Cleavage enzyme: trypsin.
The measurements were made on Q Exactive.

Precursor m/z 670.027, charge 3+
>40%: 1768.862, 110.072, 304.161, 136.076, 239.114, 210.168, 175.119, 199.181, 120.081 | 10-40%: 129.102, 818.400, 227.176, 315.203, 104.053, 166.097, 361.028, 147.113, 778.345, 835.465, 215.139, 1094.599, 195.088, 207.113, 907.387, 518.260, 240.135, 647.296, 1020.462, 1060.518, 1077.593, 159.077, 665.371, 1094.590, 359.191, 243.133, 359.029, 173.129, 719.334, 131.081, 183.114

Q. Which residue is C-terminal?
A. The residue is arginine (R).

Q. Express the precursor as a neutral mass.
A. 2007.059 Da, where the mass equals 3 times (m/z − 1.00728).

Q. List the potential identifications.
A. HTLLEALGIEIVENTAER
Confidence in the match: 99%
Competing matches: nothing close

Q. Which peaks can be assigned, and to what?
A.
mz,ion
110.07,Imm-H
175.12,y1
239.11,b2
304.16,y2
665.37,b6
719.33,y6
818.40,y7
835.47,b8
1060.52,y9
1077.59,b10

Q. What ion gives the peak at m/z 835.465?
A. The annotation at m/z 835.465 is b8, which stands for the first 8 residues (HTLLEALG), charge 1+.

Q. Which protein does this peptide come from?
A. Putative esterase ComA2 (yuxO, P14205), residues 5 to 22.

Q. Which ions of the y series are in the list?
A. y1, y2, y6, y7 and y9.

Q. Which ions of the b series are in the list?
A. b2, b6, b8 and b10.